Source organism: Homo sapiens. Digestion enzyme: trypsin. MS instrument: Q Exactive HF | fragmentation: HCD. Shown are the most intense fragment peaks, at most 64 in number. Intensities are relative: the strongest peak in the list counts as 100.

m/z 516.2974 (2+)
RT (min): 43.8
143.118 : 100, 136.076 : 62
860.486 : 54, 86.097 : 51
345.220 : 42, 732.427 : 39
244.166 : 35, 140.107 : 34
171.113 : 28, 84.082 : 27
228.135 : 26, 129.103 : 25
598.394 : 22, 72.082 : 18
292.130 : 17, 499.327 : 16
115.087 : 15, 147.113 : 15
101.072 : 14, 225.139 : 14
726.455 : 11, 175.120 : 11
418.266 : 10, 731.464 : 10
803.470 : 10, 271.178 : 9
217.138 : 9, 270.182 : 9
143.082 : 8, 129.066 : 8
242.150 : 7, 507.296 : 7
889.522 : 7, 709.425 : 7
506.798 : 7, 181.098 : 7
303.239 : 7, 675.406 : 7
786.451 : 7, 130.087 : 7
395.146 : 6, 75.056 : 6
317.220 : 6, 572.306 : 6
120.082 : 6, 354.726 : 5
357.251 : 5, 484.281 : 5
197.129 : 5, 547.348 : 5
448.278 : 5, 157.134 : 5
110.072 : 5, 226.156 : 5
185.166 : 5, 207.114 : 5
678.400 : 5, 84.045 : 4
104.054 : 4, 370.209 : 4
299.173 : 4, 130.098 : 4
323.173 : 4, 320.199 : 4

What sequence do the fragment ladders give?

Since the precursor at m/z 516.2974 has charge 2+, its neutral mass is 1030.580 Da.

y ions read from the C-terminal end; the starting point is water plus a proton (19.018):
y1 147.113: +128.095 = K
y2 244.166: +97.053 = P
y3 357.251: +113.085 = L/I
y5 499.327: +142.076 = perhaps A + A
y6 598.394: +99.067 = V
y7 726.455: +128.061 = Q
y8 889.522: +163.067 = Y
Between the last y ion and the whole peptide (MH+): 142.07 = perhaps A + A

Combined: <gap 142.07>YQV<gap 142.076>LPK. These steps give only the mass of each gap. Mass does not tell L from I, so L stands for either.

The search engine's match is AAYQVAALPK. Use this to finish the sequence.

AA accounts for the 142.07 gap (calc. 142.074).
AA accounts for the 142.076 gap (calc. 142.074).
The peptide's calculated mass is 1030.581 Da.

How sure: high, 99%
Fragment matches:
  72.082 V immonium
  84.045 Q-NH3 immonium
  84.082 K-NH3 immonium
  86.097 L/I immonium
  101.072 Q immonium
  115.087 a2
  129.103 y1-H2O
  130.087 y1-NH3
  136.076 Y immonium
  143.082 b2
  147.113 y1
  226.156 y2-H2O
  242.150 int. VAA
  244.166 y2
  357.251 y3
  370.209 int. QVAA
  499.327 y5
  507.296 precursor-H2O++
  598.394 y6
  709.425 y7-NH3
  726.455 y7
  889.522 y8
Further peaks fit a co-eluting peptide: GIGAGGSITGLK (2+), giving b2 171.113, b3 228.135, b4 299.173, y3 317.220, y4 418.266, y7 675.406, y8 732.427, y9 803.470, y10 860.486